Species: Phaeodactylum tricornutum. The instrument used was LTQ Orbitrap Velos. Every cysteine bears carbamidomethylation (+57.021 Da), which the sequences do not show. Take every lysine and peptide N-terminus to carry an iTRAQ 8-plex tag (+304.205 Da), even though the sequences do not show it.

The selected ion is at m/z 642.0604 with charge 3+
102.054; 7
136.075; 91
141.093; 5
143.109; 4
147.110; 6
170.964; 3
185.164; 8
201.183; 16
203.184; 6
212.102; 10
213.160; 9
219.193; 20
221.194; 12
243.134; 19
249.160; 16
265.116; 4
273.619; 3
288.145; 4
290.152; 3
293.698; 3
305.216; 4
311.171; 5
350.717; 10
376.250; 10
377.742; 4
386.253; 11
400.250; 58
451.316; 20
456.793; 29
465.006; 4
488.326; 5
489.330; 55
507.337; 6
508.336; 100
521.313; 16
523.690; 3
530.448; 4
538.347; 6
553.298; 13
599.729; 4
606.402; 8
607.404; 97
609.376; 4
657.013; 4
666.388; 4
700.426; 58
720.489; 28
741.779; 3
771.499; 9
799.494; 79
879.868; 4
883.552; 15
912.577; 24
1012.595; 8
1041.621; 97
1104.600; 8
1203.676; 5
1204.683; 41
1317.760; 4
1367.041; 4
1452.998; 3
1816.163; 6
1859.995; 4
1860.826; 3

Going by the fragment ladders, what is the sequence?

Precursor m/z 642.0604 at 3+ works out to 1923.159 Da neutral mass.

y ladder as read from the C-terminus, with water plus a proton (19.018) as the base:
y1 451.316: +432.298 = K(+304.21)
y2 508.336: +57.020 = G
y3 607.404: +99.068 = V
y4 720.489: +113.085 = L/I
y5 883.552: +163.063 = Y
y6 1012.595: +129.043 = E
Intact peptide (MH+) less the final y ion: 911.57 = a stretch of undetermined residues

b-ion ladder, read starting at the N-terminus, from a single proton (1.007):
b1 376.250: +375.243 = A with the terminal +304.21
b2 489.330: +113.080 = L/I
b4 700.426: +211.096 = a gap that may be N + P (this step gives no order)
b5 799.494: +99.068 = V
b6 912.577: +113.083 = L/I
b7 1041.621: +129.044 = E
b8 1204.683: +163.062 = Y
b9 1317.760: +113.077 = L/I
Step from the final b ion to the whole peptide (MH+ - H2O): 588.40 = a gap that may be K(+304.21) + R (this step gives no order)

Together the steps give AL<211.096>VLEYLVGK, with each open stretch written as its mass. Any L could be I.

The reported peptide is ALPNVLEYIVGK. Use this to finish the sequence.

211.096 = PN (calculated 211.096)
Calculated mass 1923.165 Da; observed 1923.159 Da.

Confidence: secure
Peak labels: {"y1+ +K": 451.316, "y2+ +G": 508.336, "y3+ +V": 607.404, "y4+ +I": 720.489, "y5+ +Y": 883.552, "y6+ +E": 1012.595, "b1+ +A": 376.250, "b2+ +L": 489.330, "b4+ +PN": 700.426, "b5+ +V": 799.494, "b6+ +L": 912.577, "b7+ +E": 1041.621, "b8+ +Y": 1204.683, "b9+ +I": 1317.760, "a5+": 771.499, "int(VL-CO)": 185.164, "int(PN)": 212.102, "int(VL)": 213.160, "int(LE)": 243.134, "int(PNV)": 311.171, "int(PNVLE)": 553.298, "immonium E": 102.054, "immonium Y": 136.075, "tag ion": 305.216}